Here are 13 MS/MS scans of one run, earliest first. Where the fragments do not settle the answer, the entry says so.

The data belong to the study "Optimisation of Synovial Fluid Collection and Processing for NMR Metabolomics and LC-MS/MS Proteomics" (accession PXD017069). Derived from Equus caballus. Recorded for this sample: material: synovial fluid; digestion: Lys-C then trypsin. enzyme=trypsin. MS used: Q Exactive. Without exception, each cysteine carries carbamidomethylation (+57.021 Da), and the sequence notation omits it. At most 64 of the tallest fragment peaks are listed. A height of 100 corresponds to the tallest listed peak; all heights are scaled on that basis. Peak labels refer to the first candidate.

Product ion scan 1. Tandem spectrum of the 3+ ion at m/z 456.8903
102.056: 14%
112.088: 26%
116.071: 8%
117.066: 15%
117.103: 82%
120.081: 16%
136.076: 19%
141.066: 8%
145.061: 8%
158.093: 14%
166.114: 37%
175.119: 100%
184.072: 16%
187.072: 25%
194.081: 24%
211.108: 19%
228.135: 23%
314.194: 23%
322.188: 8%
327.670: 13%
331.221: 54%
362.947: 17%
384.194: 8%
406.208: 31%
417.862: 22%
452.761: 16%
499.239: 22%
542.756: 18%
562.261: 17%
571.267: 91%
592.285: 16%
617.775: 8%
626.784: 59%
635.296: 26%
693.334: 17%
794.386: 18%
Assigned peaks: 102.06 -> imm. E | 112.09 -> imm. R-NH3 | 117.07 -> internal-GS-CO | 136.08 -> imm. Y | 145.06 -> internal-GS | 158.09 -> y1-NH3 | 166.11 -> y2++ | 175.12 -> y1 | 187.07 -> internal-GE | 211.11 -> b2-NH3 | 228.14 -> b2 | 314.19 -> y2-NH3 | 331.22 -> y2 | 406.21 -> y6++ | 499.24 -> y8++ | 542.76 -> y9++ | 562.26 -> y10-H2O++ | 571.27 -> y10++ | 592.29 -> y4-NH3 | 626.78 -> y11-NH3++ | 635.30 -> y11++ | 693.33 -> y5-NH3 | 794.39 -> y6-NH3
Call: VQGSGETTYDRR (confidence 0.99)
Modifications: none
Chemical formula: C55H89N19O22
Precursor error: +4.5 ppm
Bonds covered: 7 of 11
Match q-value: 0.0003
Neutral mass: 1367.649 Da

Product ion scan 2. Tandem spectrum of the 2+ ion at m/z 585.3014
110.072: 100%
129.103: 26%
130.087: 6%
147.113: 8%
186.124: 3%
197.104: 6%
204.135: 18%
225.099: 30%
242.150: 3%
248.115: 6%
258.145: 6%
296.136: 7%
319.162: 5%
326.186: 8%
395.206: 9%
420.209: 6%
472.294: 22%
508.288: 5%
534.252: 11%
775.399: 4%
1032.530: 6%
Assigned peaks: 110.07 -> imm. H | 129.10 -> y1-H2O | 130.09 -> y1-NH3 | 147.11 -> y1 | 186.12 -> y2-H2O | 197.10 -> a2 | 204.14 -> y2 | 225.10 -> b2 | 242.15 -> internal-LQ | 258.15 -> internal-SAV | 296.14 -> b3 | 319.16 -> y3 | 395.21 -> b4 | 420.21 -> y4 | 508.29 -> b5 | 534.25 -> y5 | 775.40 -> y7 | 1032.53 -> y10
Call: HSAVLQNTDGK (confidence 0.99)
Modifications: none
Chemical formula: C48H80N16O18
Precursor error: +3.9 ppm
Bonds covered: 10 of 10
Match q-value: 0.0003
Neutral mass: 1168.588 Da

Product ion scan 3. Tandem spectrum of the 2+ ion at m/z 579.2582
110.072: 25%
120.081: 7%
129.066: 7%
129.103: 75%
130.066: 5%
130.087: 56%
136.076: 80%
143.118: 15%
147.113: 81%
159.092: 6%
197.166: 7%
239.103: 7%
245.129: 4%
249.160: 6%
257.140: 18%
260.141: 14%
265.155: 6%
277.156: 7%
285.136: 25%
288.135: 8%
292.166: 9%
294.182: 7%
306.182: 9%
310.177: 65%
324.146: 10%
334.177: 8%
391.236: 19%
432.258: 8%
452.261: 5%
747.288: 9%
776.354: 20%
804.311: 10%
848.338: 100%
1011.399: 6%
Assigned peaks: 129.10 -> y1-H2O | 130.09 -> y1-NH3 | 136.08 -> imm. Y | 147.11 -> y1 | 159.09 -> imm. W | 260.14 -> a2 | 288.14 -> b2 | 292.17 -> y2-H2O | 310.18 -> y2 | 848.34 -> b6 | 1011.40 -> b7
Call: TWRECDYK (confidence 0.90)
Modifications: only the fixed ones
Chemical formula: C50H72N14O16S
Precursor error: +4.1 ppm
Bonds covered: 3 of 7
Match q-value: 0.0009
Neutral mass: 1156.502 Da

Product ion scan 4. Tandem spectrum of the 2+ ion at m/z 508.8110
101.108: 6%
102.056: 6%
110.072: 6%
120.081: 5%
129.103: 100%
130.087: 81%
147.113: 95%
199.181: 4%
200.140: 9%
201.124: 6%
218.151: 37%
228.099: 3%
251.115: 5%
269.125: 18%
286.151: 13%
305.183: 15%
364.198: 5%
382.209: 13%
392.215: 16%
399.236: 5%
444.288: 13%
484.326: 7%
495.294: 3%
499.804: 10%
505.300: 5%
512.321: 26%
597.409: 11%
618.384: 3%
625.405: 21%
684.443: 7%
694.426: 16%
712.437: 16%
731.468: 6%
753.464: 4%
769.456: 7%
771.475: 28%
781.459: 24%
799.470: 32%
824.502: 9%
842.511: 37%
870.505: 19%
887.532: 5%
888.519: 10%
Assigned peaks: 101.11 -> imm. K | 102.06 -> a1 | 129.10 -> y1-H2O | 130.09 -> y1-NH3 | 147.11 -> y1 | 200.14 -> y2-H2O | 201.12 -> y2-NH3 | 218.15 -> y2 | 269.13 -> b2-NH3 | 286.15 -> b2 | 305.18 -> y3 | 382.21 -> b3-NH3 | 392.22 -> y4 | 399.24 -> b3 | 444.29 -> y8++ | 484.33 -> a4 | 495.29 -> b4-NH3 | 499.80 -> precursor-H2O++ | 505.30 -> y5 | 512.32 -> b4 | 597.41 -> a5 | 618.38 -> y6 | 625.41 -> b5 | 684.44 -> a6 | 694.43 -> b6-H2O | 712.44 -> b6 | 731.47 -> y7 | 771.48 -> a7 | 781.46 -> b7-H2O | 799.47 -> b7 | 842.51 -> a8 | 870.51 -> b8
Call: ERILLSSAK (confidence 0.99)
Modifications: none
Chemical formula: C44H81N13O14
Precursor error: +4.8 ppm
Bonds covered: 8 of 8
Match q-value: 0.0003
Neutral mass: 1015.607 Da

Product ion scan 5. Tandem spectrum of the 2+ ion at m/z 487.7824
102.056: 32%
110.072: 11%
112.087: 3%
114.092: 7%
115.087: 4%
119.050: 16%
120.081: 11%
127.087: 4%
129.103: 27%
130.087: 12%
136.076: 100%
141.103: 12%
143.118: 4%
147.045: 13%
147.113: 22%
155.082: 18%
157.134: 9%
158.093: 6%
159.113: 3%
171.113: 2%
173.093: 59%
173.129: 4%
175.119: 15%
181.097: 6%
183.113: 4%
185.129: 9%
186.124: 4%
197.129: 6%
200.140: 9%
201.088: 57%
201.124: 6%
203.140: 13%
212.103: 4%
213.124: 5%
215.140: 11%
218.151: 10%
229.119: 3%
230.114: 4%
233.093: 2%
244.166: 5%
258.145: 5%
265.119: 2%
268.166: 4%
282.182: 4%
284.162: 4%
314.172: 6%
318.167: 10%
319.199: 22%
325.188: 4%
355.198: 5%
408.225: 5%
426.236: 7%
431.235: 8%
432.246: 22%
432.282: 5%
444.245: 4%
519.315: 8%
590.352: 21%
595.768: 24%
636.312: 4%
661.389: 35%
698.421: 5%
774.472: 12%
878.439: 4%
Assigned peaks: 102.06 -> imm. E | 129.10 -> y1-H2O | 130.09 -> y1-NH3 | 147.11 -> y1 | 173.09 -> a2 | 200.14 -> y2-H2O | 201.09 -> b2 | 201.12 -> y2-NH3 | 212.10 -> internal-AAS-H2O | 218.15 -> y2 | 230.11 -> internal-AAS | 314.17 -> b3 | 319.20 -> y3 | 432.28 -> y4 | 519.32 -> y5 | 590.35 -> y6 | 661.39 -> y7 | 774.47 -> y8
Call: AEIAASITAK (confidence 0.99)
Modifications: none
Chemical formula: C42H75N11O15
Precursor error: +6.0 ppm
Bonds covered: 8 of 9
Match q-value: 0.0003
Neutral mass: 973.550 Da

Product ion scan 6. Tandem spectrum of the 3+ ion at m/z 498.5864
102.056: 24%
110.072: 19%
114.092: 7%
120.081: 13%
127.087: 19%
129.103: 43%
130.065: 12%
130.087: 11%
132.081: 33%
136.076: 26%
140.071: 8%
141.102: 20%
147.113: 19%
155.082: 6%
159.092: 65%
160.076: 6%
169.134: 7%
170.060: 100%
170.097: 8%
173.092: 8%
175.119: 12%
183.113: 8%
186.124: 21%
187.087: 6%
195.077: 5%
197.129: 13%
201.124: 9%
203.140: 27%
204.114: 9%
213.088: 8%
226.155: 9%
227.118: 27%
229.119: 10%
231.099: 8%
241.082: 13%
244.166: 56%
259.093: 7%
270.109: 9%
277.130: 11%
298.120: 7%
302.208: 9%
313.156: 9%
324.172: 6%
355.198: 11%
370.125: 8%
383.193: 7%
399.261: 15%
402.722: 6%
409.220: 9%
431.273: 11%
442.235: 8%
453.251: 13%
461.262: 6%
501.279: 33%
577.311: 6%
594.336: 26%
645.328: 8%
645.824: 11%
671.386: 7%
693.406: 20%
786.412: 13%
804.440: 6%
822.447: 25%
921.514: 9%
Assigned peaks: 102.06 -> imm. E | 129.10 -> y1-H2O | 130.09 -> y1-NH3 | 136.08 -> imm. Y | 147.11 -> y1 | 159.09 -> imm. W | 298.12 -> b2-NH3 | 402.72 -> y6-H2O++ | 431.27 -> y3 | 461.26 -> y7++ | 577.31 -> y4-NH3 | 594.34 -> y4 | 645.33 -> y10-H2O++ | 645.82 -> y10-NH3++ | 693.41 -> y5 | 804.44 -> y6-H2O | 822.45 -> y6 | 921.51 -> y7
Call: WQEEVEVYRQK (confidence 0.99)
Modifications: none
Chemical formula: C67H100N18O21
Precursor error: +4.2 ppm
Bonds covered: 6 of 10
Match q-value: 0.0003
Neutral mass: 1492.737 Da

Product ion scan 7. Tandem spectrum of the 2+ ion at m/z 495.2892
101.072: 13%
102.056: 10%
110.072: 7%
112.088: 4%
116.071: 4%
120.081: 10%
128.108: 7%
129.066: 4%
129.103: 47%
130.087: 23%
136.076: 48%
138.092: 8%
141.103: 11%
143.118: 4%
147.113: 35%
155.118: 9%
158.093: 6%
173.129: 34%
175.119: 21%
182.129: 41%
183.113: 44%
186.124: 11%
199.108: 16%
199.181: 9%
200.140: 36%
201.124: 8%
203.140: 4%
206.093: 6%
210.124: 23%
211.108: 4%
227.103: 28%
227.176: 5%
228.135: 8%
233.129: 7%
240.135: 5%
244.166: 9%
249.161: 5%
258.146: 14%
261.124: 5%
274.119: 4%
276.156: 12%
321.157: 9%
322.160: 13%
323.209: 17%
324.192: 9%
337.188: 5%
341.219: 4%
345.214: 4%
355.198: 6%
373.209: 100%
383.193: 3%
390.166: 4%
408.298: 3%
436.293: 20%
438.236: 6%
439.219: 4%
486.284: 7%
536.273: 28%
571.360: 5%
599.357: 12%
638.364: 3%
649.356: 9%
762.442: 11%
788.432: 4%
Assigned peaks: 101.07 -> a1 | 102.06 -> imm. E | 129.10 -> y1-H2O | 130.09 -> y1-NH3 | 136.08 -> imm. Y | 147.11 -> y1 | 199.11 -> internal-PE-CO | 199.18 -> internal-LL-CO | 200.14 -> a2 | 210.12 -> b2-H2O | 211.11 -> b2-NH3 | 227.10 -> internal-PE | 227.18 -> internal-LL | 228.14 -> b2 | 233.13 -> internal-YP-CO | 258.15 -> y2-H2O | 261.12 -> internal-YP | 276.16 -> y2 | 323.21 -> b3-H2O | 324.19 -> b3-NH3 | 341.22 -> b3 | 355.20 -> y3-H2O | 373.21 -> y3 | 390.17 -> internal-YPE | 436.29 -> b4-H2O | 486.28 -> precursor-H2O++ | 536.27 -> y4 | 599.36 -> b5-H2O | 649.36 -> y5 | 762.44 -> y6
Call: QVLLYPEK (confidence 0.99)
Modifications: none
Chemical formula: C47H76N10O13
Precursor error: +4.6 ppm
Bonds covered: 6 of 7
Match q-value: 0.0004
Neutral mass: 988.564 Da

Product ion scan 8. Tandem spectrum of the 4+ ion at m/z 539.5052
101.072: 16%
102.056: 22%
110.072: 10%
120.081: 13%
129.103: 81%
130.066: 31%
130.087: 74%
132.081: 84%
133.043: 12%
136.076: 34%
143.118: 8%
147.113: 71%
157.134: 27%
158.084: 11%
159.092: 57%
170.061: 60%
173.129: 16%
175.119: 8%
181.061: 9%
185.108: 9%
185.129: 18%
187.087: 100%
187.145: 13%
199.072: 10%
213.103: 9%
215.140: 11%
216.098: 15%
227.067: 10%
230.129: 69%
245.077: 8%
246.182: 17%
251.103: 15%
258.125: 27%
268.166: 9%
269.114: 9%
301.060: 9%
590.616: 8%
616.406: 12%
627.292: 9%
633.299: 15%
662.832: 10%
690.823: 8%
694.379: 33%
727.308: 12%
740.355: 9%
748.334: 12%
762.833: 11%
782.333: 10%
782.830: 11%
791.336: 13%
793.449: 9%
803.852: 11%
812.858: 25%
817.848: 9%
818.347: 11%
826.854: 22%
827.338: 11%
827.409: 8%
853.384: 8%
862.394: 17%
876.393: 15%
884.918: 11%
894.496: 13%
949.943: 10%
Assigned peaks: 101.07 -> imm. Q | 102.06 -> imm. E | 129.10 -> y1-H2O | 130.09 -> y1-NH3 | 133.04 -> imm. C(cam) | 136.08 -> imm. Y | 147.11 -> y1 | 159.09 -> imm. W | 230.13 -> a2 | 246.18 -> y2 | 258.13 -> b2 | 633.30 -> y15+++ | 662.83 -> y10++ | 782.33 -> b12-H2O++ | 782.83 -> b12-NH3++ | 791.34 -> b12++ | 827.41 -> y13++ | 876.39 -> y14-NH3++ | 884.92 -> y14++
Call: AWEDTLDRYCDREQAVK (confidence 0.90)
Modifications: only the fixed ones
Chemical formula: C91H139N27O32S
Precursor error: +5.4 ppm
Bonds covered: 7 of 16
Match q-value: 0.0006
Neutral mass: 2153.992 Da

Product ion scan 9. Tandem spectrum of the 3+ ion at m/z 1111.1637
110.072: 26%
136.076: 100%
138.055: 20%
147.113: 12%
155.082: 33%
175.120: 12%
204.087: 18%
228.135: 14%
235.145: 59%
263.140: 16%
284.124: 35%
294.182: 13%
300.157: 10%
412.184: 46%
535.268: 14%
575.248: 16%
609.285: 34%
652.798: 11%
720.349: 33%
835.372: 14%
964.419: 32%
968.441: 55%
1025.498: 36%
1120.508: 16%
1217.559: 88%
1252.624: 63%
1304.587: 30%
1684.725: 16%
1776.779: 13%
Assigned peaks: 110.07 -> imm. H | 136.08 -> imm. Y | 155.08 -> internal-PG | 175.12 -> y1 | 235.15 -> a2 | 263.14 -> b2 | 284.12 -> internal-PGE | 412.18 -> internal-PGEQ | 535.27 -> y4 | 575.25 -> internal-PGEQY | 609.29 -> y11++ | 652.80 -> y12++ | 720.35 -> y6 | 835.37 -> y7 | 964.42 -> y8 | 1120.51 -> y10 | 1217.56 -> y11 | 1304.59 -> y12 | 1776.78 -> y16
Call: VYPGEQYTYVM[+15.9949]HASQEQSPGVEDANCVTR (confidence 0.80); else VYP[+15.9949]GEQYTYVMHASQEQSPGVEDANCVTR (confidence 0.05)
Neutral mass: 3330.469 Da

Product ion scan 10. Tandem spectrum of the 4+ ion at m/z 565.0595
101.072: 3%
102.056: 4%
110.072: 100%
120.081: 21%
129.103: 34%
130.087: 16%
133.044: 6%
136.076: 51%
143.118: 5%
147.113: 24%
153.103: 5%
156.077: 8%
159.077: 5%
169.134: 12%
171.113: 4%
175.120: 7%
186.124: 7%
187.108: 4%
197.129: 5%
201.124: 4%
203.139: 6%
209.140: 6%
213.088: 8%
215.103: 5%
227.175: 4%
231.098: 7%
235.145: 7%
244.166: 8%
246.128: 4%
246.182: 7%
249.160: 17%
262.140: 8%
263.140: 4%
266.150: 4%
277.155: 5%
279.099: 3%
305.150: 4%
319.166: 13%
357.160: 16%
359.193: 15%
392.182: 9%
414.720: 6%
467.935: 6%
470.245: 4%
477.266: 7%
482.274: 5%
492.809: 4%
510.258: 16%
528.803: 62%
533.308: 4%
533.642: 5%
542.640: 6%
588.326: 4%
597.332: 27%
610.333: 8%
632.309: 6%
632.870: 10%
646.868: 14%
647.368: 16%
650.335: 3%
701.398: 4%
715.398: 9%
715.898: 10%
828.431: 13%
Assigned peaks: 110.07 -> imm. H | 120.08 -> imm. F | 129.10 -> y1-H2O | 130.09 -> y1-NH3 | 133.04 -> imm. C(cam) | 147.11 -> y1 | 169.13 -> internal-PV-CO | 175.12 -> b4+++ | 197.13 -> internal-PV | 213.09 -> internal-PD | 262.14 -> y2 | 357.16 -> internal-PVC | 359.19 -> y3 | 414.72 -> y7++ | 470.25 -> internal-PVCL | 477.27 -> b12+++ | 528.80 -> b9++ | 542.64 -> b14+++ | 588.33 -> b10-H2O++ | 597.33 -> b10++ | 632.31 -> y5 | 646.87 -> b11++ | 647.37 -> b11++ M+1 | 715.40 -> b12++ | 715.90 -> b12++ M+1 | 828.43 -> y7
Call: LRRPIAFSDHVHPVCLPDK (confidence 0.99)
Modifications: only the fixed ones
Chemical formula: C101H161N31O26S
Precursor error: +6.2 ppm
Bonds covered: 9 of 18
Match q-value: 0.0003
Neutral mass: 2256.209 Da

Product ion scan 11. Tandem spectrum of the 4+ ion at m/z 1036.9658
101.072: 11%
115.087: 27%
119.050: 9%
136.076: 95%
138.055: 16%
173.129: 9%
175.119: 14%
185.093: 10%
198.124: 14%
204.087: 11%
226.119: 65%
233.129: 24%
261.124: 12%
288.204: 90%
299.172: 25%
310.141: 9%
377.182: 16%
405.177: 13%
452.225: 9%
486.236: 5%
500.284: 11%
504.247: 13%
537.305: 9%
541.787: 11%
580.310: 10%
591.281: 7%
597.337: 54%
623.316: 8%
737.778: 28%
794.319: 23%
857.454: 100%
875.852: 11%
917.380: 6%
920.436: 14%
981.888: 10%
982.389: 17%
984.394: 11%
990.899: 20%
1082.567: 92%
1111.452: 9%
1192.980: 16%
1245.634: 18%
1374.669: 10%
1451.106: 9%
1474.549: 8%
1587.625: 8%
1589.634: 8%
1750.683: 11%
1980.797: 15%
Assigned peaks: 101.07 -> imm. Q | 136.08 -> imm. Y | 175.12 -> y1 | 185.09 -> internal-PS | 198.12 -> internal-PQ-CO | 226.12 -> internal-PQ | 233.13 -> internal-YP-CO | 261.12 -> internal-YP | 288.20 -> y2 | 299.17 -> y5++ | 310.14 -> internal-PPD | 405.18 -> internal-PSGY | 486.24 -> internal-YPQP | 500.28 -> y4 | 504.25 -> internal-PSGYV | 541.79 -> y9++ | 580.31 -> y5-NH3 | 591.28 -> internal-PSGYVS | 597.34 -> y5 | 623.32 -> y10++ | 737.78 -> b12++ | 794.32 -> b13++ | 857.45 -> y7 | 875.85 -> b14++ | 981.89 -> b16-H2O++ | 982.39 -> b16-NH3++ | 984.39 -> b8 | 990.90 -> b16++ | 1082.57 -> y9 | 1111.45 -> b19++ | 1192.98 -> b20++ | 1245.63 -> y10 | 1374.67 -> y11 | 1474.55 -> b12 | 1587.63 -> b13 | 1750.68 -> b14 | 1980.80 -> b16
Call: DRHSCQAECSNELYTEPSGYVSSLEYPQPYPPDLR (confidence 0.90)
Modifications: only the fixed ones
Chemical formula: C178H262N48O63S2
Precursor error: +3.0 ppm
Bonds covered: 15 of 34
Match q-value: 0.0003
Neutral mass: 4143.834 Da

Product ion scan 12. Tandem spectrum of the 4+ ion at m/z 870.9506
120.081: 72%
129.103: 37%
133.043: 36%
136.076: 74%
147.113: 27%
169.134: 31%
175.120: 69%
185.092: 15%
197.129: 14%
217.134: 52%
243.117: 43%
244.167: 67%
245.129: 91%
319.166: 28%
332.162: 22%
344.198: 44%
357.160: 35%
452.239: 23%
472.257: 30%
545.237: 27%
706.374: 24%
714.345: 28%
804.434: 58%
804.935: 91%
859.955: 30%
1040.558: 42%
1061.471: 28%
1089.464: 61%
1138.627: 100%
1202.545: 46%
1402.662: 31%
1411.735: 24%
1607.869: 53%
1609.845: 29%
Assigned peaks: 120.08 -> imm. F | 129.10 -> y1-H2O | 133.04 -> imm. C(cam) | 147.11 -> y1 | 169.13 -> internal-PV-CO | 185.09 -> internal-SP | 197.13 -> internal-PV | 217.13 -> internal-PF-CO | 244.17 -> y2 | 245.13 -> internal-PF | 332.16 -> internal-SPF | 344.20 -> internal-PFV | 357.16 -> internal-PVC | 472.26 -> internal-PFVQ | 545.24 -> b10++ | 706.37 -> y13++ | 714.35 -> b6 | 804.43 -> y15++ | 804.94 -> y15++ M+1 | 859.96 -> y16-NH3++ | 1061.47 -> a10 | 1089.46 -> b10 | 1138.63 -> y11 | 1202.55 -> b11 | 1402.66 -> b13 | 1411.74 -> y13 | 1607.87 -> y15
Call: LEERADGSCALLSPFVQPVCLPSSAVRPAEPK (confidence 0.90)
Modifications: only the fixed ones
Chemical formula: C151H246N42O48S2
Precursor error: +5.5 ppm
Bonds covered: 9 of 31
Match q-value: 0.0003
Neutral mass: 3479.773 Da

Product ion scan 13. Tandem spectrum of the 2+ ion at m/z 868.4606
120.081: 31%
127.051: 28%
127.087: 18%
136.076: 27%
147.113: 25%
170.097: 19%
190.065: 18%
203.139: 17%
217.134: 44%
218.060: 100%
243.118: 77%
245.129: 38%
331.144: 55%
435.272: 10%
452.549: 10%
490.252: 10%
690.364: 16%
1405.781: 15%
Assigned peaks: 120.08 -> imm. F | 147.11 -> y1 | 190.07 -> a2 | 217.13 -> internal-PF-CO | 218.06 -> b2 | 245.13 -> internal-PF | 331.14 -> b3 | 490.25 -> y4 | 690.36 -> internal-PFFGQI | 1405.78 -> y12
Call: CGLPFFGQILLVDEK (confidence 0.90)
Modifications: only the fixed ones
Chemical formula: C81H126N18O22S
Precursor error: +3.0 ppm
Bonds covered: 4 of 14
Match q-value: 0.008
Neutral mass: 1734.907 Da